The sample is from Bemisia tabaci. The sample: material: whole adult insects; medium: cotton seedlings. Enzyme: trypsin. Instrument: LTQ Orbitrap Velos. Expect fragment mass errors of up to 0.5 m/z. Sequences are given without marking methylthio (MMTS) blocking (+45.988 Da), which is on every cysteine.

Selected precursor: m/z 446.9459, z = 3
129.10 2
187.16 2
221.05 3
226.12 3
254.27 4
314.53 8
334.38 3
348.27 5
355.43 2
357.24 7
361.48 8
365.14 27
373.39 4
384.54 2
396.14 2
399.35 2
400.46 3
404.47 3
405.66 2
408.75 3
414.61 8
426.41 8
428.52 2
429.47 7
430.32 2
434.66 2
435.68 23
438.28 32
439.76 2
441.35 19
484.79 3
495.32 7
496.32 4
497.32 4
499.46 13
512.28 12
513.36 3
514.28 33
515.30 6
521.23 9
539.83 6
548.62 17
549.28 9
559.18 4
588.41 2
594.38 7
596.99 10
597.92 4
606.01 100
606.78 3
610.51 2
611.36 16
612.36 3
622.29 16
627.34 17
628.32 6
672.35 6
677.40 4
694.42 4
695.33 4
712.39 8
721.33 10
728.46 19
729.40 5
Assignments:
m/z 514.28: y4
m/z 627.34: y5
m/z 728.46: y6
m/z 365.14: y6(2+)
m/z 414.61: y7(2+)
m/z 499.46: y9(2+)
m/z 549.28: y10(2+)
m/z 606.01: y11(2+)
m/z 399.35: b4
m/z 512.28: b5
m/z 611.36: b6
m/z 712.39: b7
m/z 129.10: y1-H2O
m/z 694.42: b7-H2O
m/z 314.53: y8(3+) or y5(2+)
m/z 596.99: b11(2+) or y11-H2O(2+)
m/z 513.36: b5 iso1
m/z 515.30: y4 iso1
m/z 612.36: b6 iso1
m/z 628.32: y5 iso1
m/z 729.40: y6 iso1
Proposed peptide: KNVGLVTLNRPK (prob. 0.99)
PTMs: none
Formula: C59H107N19O16
Calculated monoisotopic mass: 1337.8143 Da
Error: +1.2 ppm
Explained intensity: 54%
Measured neutral mass: 1337.816 Da
Order not shown by the fragments: N9-K12